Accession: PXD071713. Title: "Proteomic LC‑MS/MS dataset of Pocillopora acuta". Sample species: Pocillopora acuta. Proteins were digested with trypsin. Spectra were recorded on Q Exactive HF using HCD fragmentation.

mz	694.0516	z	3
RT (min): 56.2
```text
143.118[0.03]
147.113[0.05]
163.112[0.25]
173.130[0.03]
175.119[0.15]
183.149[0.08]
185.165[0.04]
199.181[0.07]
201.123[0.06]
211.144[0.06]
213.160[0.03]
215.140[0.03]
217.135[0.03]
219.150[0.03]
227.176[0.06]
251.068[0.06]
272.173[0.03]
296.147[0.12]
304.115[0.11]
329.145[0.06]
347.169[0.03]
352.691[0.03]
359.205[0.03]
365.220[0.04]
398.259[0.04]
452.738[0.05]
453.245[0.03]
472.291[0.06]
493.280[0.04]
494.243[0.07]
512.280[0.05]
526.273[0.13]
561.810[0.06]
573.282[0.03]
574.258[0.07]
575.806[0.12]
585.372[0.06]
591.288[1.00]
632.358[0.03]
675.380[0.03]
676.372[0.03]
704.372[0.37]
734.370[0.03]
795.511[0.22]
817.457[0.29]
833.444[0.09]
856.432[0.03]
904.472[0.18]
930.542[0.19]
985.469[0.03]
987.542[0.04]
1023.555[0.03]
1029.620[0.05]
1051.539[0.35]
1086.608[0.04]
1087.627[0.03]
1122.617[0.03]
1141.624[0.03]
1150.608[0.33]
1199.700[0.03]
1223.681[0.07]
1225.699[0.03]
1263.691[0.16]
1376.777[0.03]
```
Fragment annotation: 175.12 [y1], 347.17 [y3], 591.29 [y5], 296.15 [y5++], 704.37 [y6], 352.69 [y6++], 817.46 [y7], 930.54 [y8], 1029.62 [y9], 734.37 [b7], 833.44 [b8], 904.47 [b9], 452.74 [b9++], 1051.54 [b10], 526.27 [b10++], 1150.61 [b11], 575.81 [b11++], 1263.69 [b12], 1376.78 [b13], 573.28 [y5-H2O], 574.26 [y5-NH3], 987.54 [b10-CH4SO], 1086.61 [b11-CH4SO], 1199.70 [b12-CH4SO], 1122.62 [a11], 183.15 [internal PL-CO], 185.17 [internal LV-CO], 199.18 [internal LL-CO], 211.14 [internal PL], 213.16 [internal LV], 227.18 [internal LL]
Leading candidate: AM(+15.99)APHPLVAFVLLLPFGDR
Reliability: very strong, 99%
Elemental formula: C99H154N24O23S
Mass error: -0.5 ppm
Cleavages seen: 10 of 18
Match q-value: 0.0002
Order taken from the database: A1-L7, P15-F16, G17-D18